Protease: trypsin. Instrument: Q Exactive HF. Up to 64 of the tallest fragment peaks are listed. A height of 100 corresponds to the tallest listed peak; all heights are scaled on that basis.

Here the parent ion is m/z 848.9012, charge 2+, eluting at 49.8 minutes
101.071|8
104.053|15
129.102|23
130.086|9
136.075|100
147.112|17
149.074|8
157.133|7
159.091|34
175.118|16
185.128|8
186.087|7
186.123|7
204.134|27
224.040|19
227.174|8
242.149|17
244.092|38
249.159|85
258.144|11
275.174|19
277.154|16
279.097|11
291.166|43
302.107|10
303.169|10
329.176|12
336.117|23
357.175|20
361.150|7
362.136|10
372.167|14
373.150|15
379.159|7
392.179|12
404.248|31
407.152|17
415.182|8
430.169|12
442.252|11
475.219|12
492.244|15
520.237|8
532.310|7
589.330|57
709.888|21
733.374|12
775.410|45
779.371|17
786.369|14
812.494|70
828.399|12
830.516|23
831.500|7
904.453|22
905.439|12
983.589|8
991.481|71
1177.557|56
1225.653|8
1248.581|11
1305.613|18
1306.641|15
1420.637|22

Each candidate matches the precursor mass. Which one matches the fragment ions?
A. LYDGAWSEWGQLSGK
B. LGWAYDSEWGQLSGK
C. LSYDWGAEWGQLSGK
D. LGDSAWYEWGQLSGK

Option A. The matched b and y ions number 16 for A, 9 for B, 8 for C and 8 for D.

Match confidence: firm, 99%
Interpreted peaks:
* 101.071 = imm(Q)
* 129.102 = y1-H2O
* 130.086 = y1-NH3
* 136.075 = imm(Y)
* 147.112 = y1
* 159.091 = imm(W)
* 186.087 = int. GQ
* 186.123 = y2-H2O
* 204.134 = y2
* 242.149 = int. QL
* 244.092 = int. DGA
* 249.159 = a2
* 258.144 = int. LSG
* 277.154 = b2
* 279.097 = int. YD
* 291.166 = y3
* 336.117 = int. YDG
* 372.167 = int. WGQ
* 373.150 = int. EWG
* 392.179 = b3
* 404.248 = y4
* 407.152 = int. YDGA
* 430.169 = int. DGAW
* 492.244 = a5
* 520.237 = b5
* 532.310 = y5
* 589.330 = y6
* 775.410 = y7
* 904.453 = y8
* 991.481 = y9
* 1177.557 = y10
* 1248.581 = y11
* 1305.613 = y12
* 1420.637 = y13